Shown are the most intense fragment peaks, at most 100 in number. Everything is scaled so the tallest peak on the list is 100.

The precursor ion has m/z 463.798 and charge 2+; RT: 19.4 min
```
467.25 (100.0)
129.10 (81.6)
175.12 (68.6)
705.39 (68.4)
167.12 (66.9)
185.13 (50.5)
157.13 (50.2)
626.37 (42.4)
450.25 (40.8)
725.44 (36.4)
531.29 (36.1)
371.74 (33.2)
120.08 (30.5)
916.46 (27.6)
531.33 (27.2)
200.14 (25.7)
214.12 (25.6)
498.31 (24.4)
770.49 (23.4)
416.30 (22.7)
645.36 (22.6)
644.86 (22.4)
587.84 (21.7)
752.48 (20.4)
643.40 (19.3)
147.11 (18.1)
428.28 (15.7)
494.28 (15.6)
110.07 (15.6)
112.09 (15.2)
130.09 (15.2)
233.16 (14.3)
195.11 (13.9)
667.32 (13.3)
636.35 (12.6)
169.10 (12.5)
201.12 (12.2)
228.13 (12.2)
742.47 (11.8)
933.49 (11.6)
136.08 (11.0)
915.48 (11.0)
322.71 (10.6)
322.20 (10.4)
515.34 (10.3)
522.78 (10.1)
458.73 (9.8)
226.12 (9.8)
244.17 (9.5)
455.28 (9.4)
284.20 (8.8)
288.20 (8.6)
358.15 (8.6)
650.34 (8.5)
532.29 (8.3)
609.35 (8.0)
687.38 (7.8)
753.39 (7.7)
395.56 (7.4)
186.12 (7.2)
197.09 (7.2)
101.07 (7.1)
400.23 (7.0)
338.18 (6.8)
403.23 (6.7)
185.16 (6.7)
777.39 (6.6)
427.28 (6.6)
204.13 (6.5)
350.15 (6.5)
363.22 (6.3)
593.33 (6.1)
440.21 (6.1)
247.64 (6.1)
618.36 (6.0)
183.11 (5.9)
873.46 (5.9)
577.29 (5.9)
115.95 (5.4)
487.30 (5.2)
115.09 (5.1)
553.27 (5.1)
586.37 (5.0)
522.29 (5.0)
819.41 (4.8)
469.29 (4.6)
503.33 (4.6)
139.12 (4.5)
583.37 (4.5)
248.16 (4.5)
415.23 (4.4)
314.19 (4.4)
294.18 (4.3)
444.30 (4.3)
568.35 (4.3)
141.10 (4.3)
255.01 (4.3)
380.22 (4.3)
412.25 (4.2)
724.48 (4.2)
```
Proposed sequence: ALVQALRR
Estimated confidence: 0.99
Lower-ranked matches: none close
Formula: C40H75N15O10
Theoretical neutral mass: 925.5821 Da
Source protein: Calcium-independent phospholipase A2-gamma (PNPLA8, Q9NP80)
Residues: 365-372
Organism: Homo sapiens
Neutral mass: 925.581 Da
Residues whose order the peaks leave open: L6-R7
Labelled peaks:
y1	175.12
y3	444.30
y4	515.34
y5	643.40
y5++	322.20
y6	742.47
y6++	371.74
y7++	428.28
b2	185.13
b3	284.20
b4	412.25
b7	752.48
y2-NH3	314.19
y3-NH3	427.28
y4-NH3	498.31
y5-NH3	626.37
y6-NH3	725.44
y6-NH3++	363.22
b2-H2O	167.12
a2	157.13
a7	724.48
parent-NH3++	455.28
int QALR	469.29
Q immonium	101.07
R-NH3 immonium	112.09

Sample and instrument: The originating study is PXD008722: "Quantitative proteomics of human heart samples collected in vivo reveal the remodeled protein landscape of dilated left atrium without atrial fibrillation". Sample origin: Homo sapiens. The sample: material: right atrium biopsy; clinical group: mitral valve regurgitation; fraction: 3. The protease here was trypsin. Setup: Q Exactive, HCD.